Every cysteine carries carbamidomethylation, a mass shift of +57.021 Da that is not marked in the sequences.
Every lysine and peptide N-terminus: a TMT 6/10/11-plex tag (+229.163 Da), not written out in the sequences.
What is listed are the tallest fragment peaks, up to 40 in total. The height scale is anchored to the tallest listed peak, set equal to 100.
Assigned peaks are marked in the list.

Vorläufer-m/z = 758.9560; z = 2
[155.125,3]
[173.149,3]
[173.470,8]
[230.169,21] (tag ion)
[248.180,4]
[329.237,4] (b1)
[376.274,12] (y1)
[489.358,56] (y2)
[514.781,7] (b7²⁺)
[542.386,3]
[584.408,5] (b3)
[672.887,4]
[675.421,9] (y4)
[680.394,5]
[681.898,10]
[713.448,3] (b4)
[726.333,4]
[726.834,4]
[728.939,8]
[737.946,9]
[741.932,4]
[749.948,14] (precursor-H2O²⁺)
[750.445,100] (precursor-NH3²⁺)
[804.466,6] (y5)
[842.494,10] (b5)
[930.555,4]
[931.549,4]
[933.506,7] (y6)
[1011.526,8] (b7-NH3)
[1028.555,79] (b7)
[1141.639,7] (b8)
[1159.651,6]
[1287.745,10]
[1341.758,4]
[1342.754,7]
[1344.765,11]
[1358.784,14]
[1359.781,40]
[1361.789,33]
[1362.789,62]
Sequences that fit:
  VVREEADLK: near certain
Formula: C61[13C]8H119N15[15N]2O20; Monoisotopic mass: 1515.9026 Da; Precursor error: -3.4 ppm; Matched intensity: 57%; Backbone bonds with an ion: 6 of 8; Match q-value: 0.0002; Source protein: Pyruvate carboxylase (CTHT_0073000, G0SHQ5); Organism: Chaetomium thermophilum; Precursor neutral mass: 1515.897 Da

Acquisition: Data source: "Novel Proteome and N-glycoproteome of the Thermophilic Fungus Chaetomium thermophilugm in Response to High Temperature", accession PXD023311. Sample: Thermochaetoides thermophila. Sample conditions: strain: CGMCC 3.17990; material: mycelium; medium: CCM medium; time: 3 days growth; temperature: 30, 50 and 55 °C mixed in one TMT set; fraction: 10. Enzymatic digestion was performed using trypsin. Instrument = Q Exactive Plus; fragmentation = HCD.